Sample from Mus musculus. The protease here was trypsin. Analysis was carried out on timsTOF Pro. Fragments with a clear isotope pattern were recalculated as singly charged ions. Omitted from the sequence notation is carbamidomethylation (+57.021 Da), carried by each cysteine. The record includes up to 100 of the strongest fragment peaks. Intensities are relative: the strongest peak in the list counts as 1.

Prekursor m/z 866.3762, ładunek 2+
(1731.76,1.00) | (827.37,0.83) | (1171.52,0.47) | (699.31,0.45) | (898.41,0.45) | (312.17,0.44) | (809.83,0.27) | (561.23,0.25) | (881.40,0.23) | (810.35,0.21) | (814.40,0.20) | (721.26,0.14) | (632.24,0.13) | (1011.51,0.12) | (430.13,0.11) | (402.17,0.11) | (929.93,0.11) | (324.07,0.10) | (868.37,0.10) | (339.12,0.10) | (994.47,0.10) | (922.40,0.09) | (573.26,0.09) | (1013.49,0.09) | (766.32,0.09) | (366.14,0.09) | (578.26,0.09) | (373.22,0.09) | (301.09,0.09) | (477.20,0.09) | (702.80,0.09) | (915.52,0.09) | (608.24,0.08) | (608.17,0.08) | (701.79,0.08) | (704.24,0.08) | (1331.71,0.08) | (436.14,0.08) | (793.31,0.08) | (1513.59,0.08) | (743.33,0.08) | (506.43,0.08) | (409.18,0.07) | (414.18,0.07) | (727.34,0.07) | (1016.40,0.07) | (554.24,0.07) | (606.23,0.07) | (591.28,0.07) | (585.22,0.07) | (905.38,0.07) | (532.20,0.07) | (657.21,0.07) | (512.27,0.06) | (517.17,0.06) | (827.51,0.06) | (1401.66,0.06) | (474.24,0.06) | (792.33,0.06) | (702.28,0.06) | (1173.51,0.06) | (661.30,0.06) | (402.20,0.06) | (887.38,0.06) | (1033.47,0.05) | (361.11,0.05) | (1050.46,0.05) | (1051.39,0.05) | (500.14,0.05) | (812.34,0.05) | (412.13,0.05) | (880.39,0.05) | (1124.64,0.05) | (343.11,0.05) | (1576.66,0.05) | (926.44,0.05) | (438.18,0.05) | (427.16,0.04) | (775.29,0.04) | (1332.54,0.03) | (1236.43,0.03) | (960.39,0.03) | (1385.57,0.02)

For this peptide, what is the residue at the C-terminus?
The residue is arginine (R).

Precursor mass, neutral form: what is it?
That works out to 1730.738 Da: (m/z − 1.00728) × 2.

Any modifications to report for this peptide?
No, nothing to report.

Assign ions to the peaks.
y2 +HR at 312.17, y6 at 699.31, y7 +Q at 827.37, y7^2+ at 414.18, y8 +A at 898.41, y9 +L at 1011.51, y10 +C at 1171.52, y12^2+ +AC at 701.79, y13^2+ +E at 766.32, y14^2+ +S at 809.83, b5 at 561.23, b6 +C at 721.26, b8 +LA at 905.38, y7-NH3 at 810.35, y8-H2O at 880.39, y8-NH3 at 881.40, y9-NH3 at 994.47, y12-NH3 at 1385.57, b8-H2O at 887.38, b9-NH3 at 1016.40

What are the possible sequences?
ISEACCLAQQSGDHR
Probability: 0.99
Competing matches: n/a

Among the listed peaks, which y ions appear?
y2, y6, y7, y8, y9, y10, y12, y13 and y14.

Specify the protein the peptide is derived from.
Nuclear pore complex protein Nup98-Nup96 (Nup98, A0A1B0GSX7), residues 1342 to 1356.